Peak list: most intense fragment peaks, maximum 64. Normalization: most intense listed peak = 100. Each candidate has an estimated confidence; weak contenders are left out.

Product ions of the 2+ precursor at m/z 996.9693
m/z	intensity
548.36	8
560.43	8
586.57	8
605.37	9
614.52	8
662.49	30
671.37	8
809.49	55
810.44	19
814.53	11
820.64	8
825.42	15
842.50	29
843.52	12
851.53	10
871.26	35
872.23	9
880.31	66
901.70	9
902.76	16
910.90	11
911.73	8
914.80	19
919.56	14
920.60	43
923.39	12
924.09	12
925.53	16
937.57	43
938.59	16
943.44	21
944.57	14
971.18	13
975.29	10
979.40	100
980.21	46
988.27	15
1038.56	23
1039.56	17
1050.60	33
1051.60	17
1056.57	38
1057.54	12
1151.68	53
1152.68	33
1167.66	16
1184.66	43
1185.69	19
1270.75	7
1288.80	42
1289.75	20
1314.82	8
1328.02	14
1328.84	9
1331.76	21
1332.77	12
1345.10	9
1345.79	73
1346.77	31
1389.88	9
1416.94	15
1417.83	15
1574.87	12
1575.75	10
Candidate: FSGGNNAGHTIQFGGETYK(+8)
P(correct): 99%
Mods: a heavy SILAC label on K19; Molecular formula: C81[13C]6H125N23[15N]2O29; Precursor error: +1.2 ppm; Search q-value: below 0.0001; Protein: Adenylosuccinate synthetase (purA, P65884); Location: 33-51; Species: Staphylococcus aureus; Stretches of unproven order: F1-S2, G4-N6, T17-K19
Peaks accounted for:
- y4, 548.36
- y5, 605.37
- y6, 662.49
- y7, 809.49
- y7 isotope, 810.44
- b9-NH3, 825.42
- b9, 842.50
- b9 isotope, 843.52
- y16^2+, 851.53
- y17^2+, 880.31
- y8-H2O, 919.56
- b10-H2O, 925.53
- y8, 937.57
- y8 isotope, 938.59
- b10, 943.44
- b10 isotope, 944.57
- parent-H2O^2+, 988.27
- b11-H2O, 1038.56
- y9, 1050.60
- y9 isotope, 1051.60
- b11, 1056.57
- b11 isotope, 1057.54
- y10, 1151.68
- y10 isotope, 1152.68
- b12-NH3, 1167.66
- b12, 1184.66
- b12 isotope, 1185.69
- y11-H2O, 1270.75
- y11, 1288.80
- y11 isotope, 1289.75
- b13-NH3, 1314.82
- b13, 1331.76
- b13 isotope, 1332.77
- y12, 1345.79
- y12 isotope, 1346.77
- y13, 1416.94
- b16, 1574.87
- b16 isotope, 1575.75

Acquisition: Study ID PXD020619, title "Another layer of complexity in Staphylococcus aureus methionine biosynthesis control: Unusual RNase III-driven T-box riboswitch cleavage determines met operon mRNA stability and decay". The sample was prepared from Staphylococcus aureus subsp. aureus str. Newman. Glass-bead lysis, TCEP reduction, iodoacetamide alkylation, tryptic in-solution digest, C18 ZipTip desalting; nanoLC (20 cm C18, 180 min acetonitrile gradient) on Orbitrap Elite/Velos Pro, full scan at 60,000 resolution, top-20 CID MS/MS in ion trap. Peptides were generated by digestion with trypsin. The data were collected using CID fragmentation. MS2 resolution: low (0.5 m/z tolerance).